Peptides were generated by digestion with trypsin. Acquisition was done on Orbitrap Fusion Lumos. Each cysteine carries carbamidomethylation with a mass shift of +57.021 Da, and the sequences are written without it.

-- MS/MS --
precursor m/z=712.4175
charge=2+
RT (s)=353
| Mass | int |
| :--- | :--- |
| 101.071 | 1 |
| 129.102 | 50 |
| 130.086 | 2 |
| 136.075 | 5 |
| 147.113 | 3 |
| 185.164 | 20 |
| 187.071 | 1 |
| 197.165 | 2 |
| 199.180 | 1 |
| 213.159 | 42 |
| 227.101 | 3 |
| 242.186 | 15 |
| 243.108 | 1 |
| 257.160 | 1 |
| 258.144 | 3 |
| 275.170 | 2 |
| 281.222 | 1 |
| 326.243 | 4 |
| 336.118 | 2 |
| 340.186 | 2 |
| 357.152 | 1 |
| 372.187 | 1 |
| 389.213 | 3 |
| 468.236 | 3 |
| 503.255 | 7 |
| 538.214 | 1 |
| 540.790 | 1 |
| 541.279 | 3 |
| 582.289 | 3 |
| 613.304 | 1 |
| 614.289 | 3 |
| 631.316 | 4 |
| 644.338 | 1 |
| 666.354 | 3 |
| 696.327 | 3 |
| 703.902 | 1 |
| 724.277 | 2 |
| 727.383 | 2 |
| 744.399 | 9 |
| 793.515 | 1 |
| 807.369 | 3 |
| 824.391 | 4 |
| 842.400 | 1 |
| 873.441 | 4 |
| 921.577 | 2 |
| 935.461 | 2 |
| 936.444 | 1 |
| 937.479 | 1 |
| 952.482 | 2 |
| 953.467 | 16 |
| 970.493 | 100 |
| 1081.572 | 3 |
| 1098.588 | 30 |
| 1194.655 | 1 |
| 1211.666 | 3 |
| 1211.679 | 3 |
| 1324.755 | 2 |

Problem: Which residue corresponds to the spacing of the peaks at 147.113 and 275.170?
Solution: For a gap of 128.057, the match is glutamine (Q), with residue mass 128.059.

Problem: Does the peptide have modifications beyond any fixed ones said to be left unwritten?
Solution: Modifications to report: none.

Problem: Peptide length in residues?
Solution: 12 residues in total.

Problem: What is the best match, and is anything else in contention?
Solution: VLIKPEIQNNQK - firm, 99%

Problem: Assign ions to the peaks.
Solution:
imm Q 101.071
y1-H2O 129.102
y1-NH3 130.086
y1 147.113
a2 185.164
b2 213.159
internal PE 227.101
internal IK 242.186
internal QN 243.108
y2-H2O 257.160
y2-NH3 258.144
y2 275.170
b3 326.243
internal PEI 340.186
internal QNN 357.152
y3-NH3 372.187
y3 389.213
y4 503.255
y9-H2O(2+) 540.790
y9-NH3(2+) 541.279
internal PEIQN 582.289
y5-NH3 614.289
y5 631.316
internal PEIQNN 696.327
p-NH3(2+) 703.902
y6 744.399
b7 793.515
y7 873.441
b8 921.577
y8-H2O 952.482
y8-NH3 953.467
y8 970.493
y9 1098.588
y10-NH3 1194.655
y10 1211.679
y11 1324.755

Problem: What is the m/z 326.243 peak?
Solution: m/z 326.243 is assigned as b3, that is, the first 3 residues (VLI), charge 1+.

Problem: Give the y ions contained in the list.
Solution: y1, y2, y3, y4, y5, y6, y7, y8, y9, y10 and y11.

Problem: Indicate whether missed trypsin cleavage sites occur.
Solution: Zero.

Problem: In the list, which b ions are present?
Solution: b2, b3, b7 and b8.